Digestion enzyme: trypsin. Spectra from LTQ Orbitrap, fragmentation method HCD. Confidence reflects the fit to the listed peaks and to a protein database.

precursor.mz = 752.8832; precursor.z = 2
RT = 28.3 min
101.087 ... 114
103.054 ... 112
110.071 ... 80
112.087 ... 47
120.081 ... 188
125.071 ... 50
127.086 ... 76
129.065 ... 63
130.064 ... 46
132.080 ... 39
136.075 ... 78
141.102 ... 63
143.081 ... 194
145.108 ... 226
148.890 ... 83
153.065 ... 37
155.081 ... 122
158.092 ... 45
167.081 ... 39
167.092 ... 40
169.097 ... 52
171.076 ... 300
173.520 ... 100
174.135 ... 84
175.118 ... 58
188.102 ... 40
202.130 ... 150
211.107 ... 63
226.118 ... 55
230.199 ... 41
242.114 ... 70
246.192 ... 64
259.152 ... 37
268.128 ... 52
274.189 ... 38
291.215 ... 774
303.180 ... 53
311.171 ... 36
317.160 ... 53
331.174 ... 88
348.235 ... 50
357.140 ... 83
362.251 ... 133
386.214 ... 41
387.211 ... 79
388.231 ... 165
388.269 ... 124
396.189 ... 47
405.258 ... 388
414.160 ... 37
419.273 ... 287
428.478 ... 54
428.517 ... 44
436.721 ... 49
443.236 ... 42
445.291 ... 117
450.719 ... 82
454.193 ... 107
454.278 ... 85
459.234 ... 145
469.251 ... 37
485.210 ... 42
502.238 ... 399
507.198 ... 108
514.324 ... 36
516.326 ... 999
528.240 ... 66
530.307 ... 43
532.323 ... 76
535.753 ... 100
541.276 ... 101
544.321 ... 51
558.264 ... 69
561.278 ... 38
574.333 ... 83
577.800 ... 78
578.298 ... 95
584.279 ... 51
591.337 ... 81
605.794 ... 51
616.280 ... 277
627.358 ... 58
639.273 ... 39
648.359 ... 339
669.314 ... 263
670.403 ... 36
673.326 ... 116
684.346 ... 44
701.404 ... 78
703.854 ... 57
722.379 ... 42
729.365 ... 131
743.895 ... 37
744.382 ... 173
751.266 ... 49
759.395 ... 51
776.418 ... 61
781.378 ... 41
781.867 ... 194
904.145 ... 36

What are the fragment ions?
y_1 (291.215); y_2 (405.258); y_3 (591.337); y_4 (648.359); y_5 (776.418); b_1 (259.152); b_2 (387.211); b_3 (502.238); b_4 (616.280); b_5 (729.365); y_1-NH3 (274.189); y_2-NH3 (388.231); y_5-NH3 (759.395); b_3-NH3 (485.210); precursor-NH3++ (744.382); whole tag (145.108)

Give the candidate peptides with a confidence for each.
#1 (itraq4)-NQDNLQGWNK(itraq4) (90%)

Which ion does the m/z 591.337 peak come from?
The annotation at m/z 591.337 is y_3, which stands for the last 3 residues (WNK), charge 1+.

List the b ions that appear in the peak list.
b1, b2, b3, b4 and b5.

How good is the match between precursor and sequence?
The m/z calculates to 752.8910, so the error is -10.3 ppm.